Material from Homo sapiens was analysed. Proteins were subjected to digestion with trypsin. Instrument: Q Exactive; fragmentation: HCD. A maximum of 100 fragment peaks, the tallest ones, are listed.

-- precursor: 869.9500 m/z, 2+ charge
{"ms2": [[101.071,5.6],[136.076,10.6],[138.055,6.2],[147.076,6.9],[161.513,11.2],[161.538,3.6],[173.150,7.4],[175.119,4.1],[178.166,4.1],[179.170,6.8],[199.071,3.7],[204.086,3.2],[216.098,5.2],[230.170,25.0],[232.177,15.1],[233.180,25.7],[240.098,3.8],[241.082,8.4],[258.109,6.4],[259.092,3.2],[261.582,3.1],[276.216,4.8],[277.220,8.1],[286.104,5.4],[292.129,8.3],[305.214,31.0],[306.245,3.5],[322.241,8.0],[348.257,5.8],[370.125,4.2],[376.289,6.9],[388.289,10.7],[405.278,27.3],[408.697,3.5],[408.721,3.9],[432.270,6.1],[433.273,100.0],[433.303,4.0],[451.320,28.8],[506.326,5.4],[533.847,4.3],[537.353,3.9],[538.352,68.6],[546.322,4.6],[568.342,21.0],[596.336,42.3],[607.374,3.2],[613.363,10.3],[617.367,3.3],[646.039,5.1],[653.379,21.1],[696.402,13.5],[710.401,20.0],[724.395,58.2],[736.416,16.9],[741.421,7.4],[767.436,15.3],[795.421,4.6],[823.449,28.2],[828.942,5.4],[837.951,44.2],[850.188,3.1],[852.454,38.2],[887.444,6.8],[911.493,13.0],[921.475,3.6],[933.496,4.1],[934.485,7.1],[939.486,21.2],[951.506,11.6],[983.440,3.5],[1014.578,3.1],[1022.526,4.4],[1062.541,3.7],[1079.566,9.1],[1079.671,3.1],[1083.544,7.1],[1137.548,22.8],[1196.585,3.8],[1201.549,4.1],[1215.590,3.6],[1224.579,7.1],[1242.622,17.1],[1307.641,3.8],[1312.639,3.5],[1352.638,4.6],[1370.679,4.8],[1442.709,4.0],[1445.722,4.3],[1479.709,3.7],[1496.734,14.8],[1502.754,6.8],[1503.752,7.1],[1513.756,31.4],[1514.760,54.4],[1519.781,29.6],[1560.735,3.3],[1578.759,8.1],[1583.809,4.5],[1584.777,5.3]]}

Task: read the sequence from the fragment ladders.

A precursor at m/z 869.9500 with charge 2+ means a neutral mass of 1737.885 Da.

Reading from the C-terminal end, the y series starts at water plus a proton (19.018):
y1 451.320: +432.302 = K(+304.21)
y2 538.352: +87.032 = S
y3 653.379: +115.027 = D
y5 887.444: +234.065 = a gap that could be M(+15.99) + S
MH+ minus the last y ion: 851.45 = a gap, not read here

Beginning at a proton (1.007), read the b ions from the N-terminus:
b1 433.273: +432.266 = Q with the terminal +304.21
b2 596.336: +163.063 = Y
b3 724.395: +128.059 = Q
b4 852.454: +128.059 = Q
b5 939.486: +87.032 = S
b7 1201.549: +262.063 = a gap that could be D + M(+15.99), or M + M
Delta (MH+ - H2O - last b): 519.33 = a gap that could be K(+304.21) + S

The complement of y 653.379 lies 147.04 from b 939.486: M(+15.99)

The matching sequence is [TMTpro]-QYQQSM[Oxidation]DSK[TMTpro], which has a calculated mass of 1737.885 Da.

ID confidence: secure
Peak assignments:
m/z 433.273: b1
m/z 538.352: y2
m/z 724.395: b3
m/z 837.951: prec-CH4SO++
m/z 596.336: b2
m/z 852.454: b4
m/z 305.214: whole tag
m/z 451.320: y1
m/z 823.449: y5-CH4SO
m/z 405.278: a1
m/z 1137.548: b7-CH4SO
m/z 939.486: b5
m/z 653.379: y3
m/z 568.342: a2
m/z 1242.622: y8-CH4SO
m/z 736.416: y4-CH4SO
m/z 696.402: a3
m/z 911.493: a5
m/z 951.506: y6-CH4SO
m/z 136.076: Y immonium
m/z 1079.566: y7-CH4SO
m/z 1224.579: b8-CH4SO
m/z 887.444: y5
m/z 101.071: Q immonium
m/z 1022.526: b6-CH4SO
m/z 1201.549: b7
m/z 921.475: b5-H2O